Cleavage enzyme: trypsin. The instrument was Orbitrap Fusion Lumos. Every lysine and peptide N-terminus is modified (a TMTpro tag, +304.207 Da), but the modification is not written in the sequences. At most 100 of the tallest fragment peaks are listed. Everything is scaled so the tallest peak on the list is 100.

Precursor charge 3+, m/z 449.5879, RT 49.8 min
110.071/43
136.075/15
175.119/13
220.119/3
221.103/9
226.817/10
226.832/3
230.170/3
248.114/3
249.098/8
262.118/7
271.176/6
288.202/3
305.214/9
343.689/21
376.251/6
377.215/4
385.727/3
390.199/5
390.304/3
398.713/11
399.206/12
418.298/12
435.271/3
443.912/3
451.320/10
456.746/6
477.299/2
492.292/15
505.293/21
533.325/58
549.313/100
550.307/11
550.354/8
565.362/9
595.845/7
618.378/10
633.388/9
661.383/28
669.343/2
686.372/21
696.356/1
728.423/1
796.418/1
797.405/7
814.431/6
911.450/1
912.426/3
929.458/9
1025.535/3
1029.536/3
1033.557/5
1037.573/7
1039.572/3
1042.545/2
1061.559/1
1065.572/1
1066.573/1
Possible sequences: {"LDQHGGFIR": "firm"}
Modified residues: only the fixed ones | Formula: C54[13C]7H96N16[15N]2O16 | Precursor neutral mass: 1345.742 Da | Order not fixed by the main ion series: none
Identified fragments: 110.071 (immonium H) | 175.119 (y1) | 262.118 (int(GGF)) | 271.176 (y2-NH3) | 288.202 (y2) | 305.214 (intact tag) | 343.689 (y6^2) | 390.304 (a1) | 399.206 (y7-NH3^2) | 418.298 (b1) | 435.271 (y3) | 443.912 (prec-NH3^3) | 456.746 (b6^2) | 492.292 (y4) | 533.325 (b2) | 549.313 (y5) | 633.388 (a3) | 661.383 (b3) | 669.343 (y6-NH3) | 686.372 (y6) | 797.405 (y7-NH3) | 814.431 (y7) | 911.450 (y8-H2O) | 912.426 (y8-NH3) | 929.458 (y8)